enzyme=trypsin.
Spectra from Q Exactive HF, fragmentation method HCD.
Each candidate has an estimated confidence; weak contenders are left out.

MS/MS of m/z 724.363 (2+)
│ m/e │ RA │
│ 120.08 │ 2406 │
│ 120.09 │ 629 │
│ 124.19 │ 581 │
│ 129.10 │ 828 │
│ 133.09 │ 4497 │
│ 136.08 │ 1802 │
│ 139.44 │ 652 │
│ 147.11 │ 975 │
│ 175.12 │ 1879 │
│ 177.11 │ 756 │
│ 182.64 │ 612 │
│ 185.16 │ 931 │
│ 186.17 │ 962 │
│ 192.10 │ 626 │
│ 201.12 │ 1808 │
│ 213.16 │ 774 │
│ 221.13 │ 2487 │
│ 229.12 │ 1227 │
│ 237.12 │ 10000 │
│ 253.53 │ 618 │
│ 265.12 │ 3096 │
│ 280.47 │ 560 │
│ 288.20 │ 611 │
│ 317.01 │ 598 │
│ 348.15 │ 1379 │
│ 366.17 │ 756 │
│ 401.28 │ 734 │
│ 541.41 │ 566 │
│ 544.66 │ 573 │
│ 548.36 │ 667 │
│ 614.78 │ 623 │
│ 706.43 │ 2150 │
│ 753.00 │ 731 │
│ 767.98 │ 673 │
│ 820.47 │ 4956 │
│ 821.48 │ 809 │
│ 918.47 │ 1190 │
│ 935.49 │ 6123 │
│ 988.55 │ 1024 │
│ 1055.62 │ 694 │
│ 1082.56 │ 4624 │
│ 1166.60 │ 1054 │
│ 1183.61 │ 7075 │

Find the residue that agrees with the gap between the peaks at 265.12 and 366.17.
Taking the difference yields 101.05, in agreement with threonine (T), residue mass 101.05.

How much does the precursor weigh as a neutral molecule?
1446.711 Da [(m/z − 1.00728) × 2].

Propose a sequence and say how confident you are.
{"TYTFDNGTFIIR": "confident"}

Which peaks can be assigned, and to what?
175.12 = y1 | 288.20 = y2 | 401.28 = y3 | 548.36 = y4 | 706.43 = y6 | 820.47 = y7 | 935.49 = y8 | 1082.56 = y9 | 1183.61 = y10 | 265.12 = b2 | 366.17 = b3 | 918.47 = y8-NH3 | 1166.60 = y10-NH3 | 348.15 = b3-H2O | 237.12 = a2 | 120.08 = immonium F | 136.08 = immonium Y

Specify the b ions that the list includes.
b2 and b3.

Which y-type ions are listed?
y1, y2, y3, y4, y6, y7, y8, y9 and y10.